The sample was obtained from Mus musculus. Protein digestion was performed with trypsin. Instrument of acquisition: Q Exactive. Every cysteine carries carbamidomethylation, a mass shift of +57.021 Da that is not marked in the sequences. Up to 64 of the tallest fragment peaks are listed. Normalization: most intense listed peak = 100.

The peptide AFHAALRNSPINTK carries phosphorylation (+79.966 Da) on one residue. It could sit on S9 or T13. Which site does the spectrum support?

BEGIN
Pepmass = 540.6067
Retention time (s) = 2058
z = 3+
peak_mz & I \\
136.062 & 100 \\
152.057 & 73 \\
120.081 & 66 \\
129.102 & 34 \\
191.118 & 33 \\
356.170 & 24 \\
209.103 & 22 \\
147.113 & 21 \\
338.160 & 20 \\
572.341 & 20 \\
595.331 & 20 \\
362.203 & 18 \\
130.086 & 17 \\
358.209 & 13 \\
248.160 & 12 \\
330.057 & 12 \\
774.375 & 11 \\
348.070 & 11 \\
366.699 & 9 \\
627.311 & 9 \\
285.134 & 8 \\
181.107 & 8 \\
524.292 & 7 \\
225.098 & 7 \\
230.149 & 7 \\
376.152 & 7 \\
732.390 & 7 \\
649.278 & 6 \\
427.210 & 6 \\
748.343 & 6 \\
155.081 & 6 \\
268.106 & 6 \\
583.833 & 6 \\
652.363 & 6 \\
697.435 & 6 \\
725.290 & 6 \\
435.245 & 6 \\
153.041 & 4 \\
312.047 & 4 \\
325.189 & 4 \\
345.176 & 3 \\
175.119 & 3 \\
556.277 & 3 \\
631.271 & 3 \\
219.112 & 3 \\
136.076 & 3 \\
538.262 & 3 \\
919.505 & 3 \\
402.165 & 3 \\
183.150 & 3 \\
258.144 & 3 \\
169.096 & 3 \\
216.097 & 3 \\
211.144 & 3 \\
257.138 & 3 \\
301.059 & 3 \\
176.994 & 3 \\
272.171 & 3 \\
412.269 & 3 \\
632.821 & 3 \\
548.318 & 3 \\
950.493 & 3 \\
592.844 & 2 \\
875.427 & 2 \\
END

y2 at 248.160, y3 at 362.203 and y5 at 572.341 will fit S9 but will not fit T13. S9 is the site: AFHAALRNS(ph)PINTK.

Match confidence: 0.99
Marked peaks: F immonium (120.081); y1-H2O (129.102); y1-NH3 (130.086); y1 (147.113); a2 (191.118); b2 (219.112); y2-H2O (230.149); y2 (248.160); int. PIN (325.189); b3-H2O (338.160); y3-NH3 (345.176); b3 (356.170); y3 (362.203); int. AALR (412.269); b4 (427.210); y10-H3PO4(2+) (548.318); y5 (572.341); y11-H3PO4(2+) (583.833); y11(2+) (632.821); y12-H3PO4(2+) (652.363); b9-H3PO4 (950.493)